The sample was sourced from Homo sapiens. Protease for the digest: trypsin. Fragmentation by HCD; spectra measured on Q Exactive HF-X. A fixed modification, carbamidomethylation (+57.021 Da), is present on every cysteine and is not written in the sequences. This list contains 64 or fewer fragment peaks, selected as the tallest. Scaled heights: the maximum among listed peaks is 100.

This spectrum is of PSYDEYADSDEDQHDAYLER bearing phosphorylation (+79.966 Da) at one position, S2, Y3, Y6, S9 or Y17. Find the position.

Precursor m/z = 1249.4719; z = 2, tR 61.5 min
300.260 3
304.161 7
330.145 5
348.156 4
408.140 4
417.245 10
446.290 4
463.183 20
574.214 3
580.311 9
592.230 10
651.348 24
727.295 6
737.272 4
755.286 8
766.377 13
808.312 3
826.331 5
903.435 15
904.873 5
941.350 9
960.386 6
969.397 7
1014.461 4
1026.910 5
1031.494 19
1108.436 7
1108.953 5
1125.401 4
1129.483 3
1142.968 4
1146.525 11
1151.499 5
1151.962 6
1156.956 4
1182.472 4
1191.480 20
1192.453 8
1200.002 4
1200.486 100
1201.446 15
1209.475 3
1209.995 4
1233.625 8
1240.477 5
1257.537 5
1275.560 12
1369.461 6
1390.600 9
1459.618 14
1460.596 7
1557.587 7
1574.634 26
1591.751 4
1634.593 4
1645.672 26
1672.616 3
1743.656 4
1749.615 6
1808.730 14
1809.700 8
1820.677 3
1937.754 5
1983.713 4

Site: S9. Peptide: PSYDEYADS[+79.9663]DEDQHDAYLER. S9, not Y6, is consistent with b6 at 755.286, b8 at 941.350 and y12 at 1557.587. The observation of b4 at 463.183, b5 at 592.230 and b8 at 941.350 is consistent with S9 and inconsistent with Y3. With the modification on S9 there is a fit to b4 at 463.183, b5 at 592.230 and b8 at 941.350; with it on S2 there is not.

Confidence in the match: almost certain
Ion assignments:
304.16 y2
330.15 b3-18
348.16 b3
408.14 int(YDE)
417.25 y3
463.18 b4
574.21 b5-18
580.31 y4
592.23 b5
651.35 y5
727.30 a6
737.27 b6-18
755.29 b6
766.38 y6
808.31 b7-18
826.33 b7
903.44 y7
904.87 y15-98^2+
941.35 b8
969.40 y16-98^2+
1014.46 y8-17
1026.91 y17-98^2+
1031.49 y8
1108.44 y18-98^2+
1125.40 b10-98
1129.48 y9-17
1146.53 y9
1151.96 y19-98^2+
1200.49 precursor-98^2+
1240.48 precursor-18^2+
1257.54 y10-18
1275.56 y10
1369.46 b12-98
1390.60 y11
1459.62 y12-98
1557.59 y12
1574.63 y13-98
1634.59 b14-98
1645.67 y14-98
1672.62 y13
1743.66 y14
1749.62 b15-98
1808.73 y15-98
1820.68 b16-98
1983.71 b17-98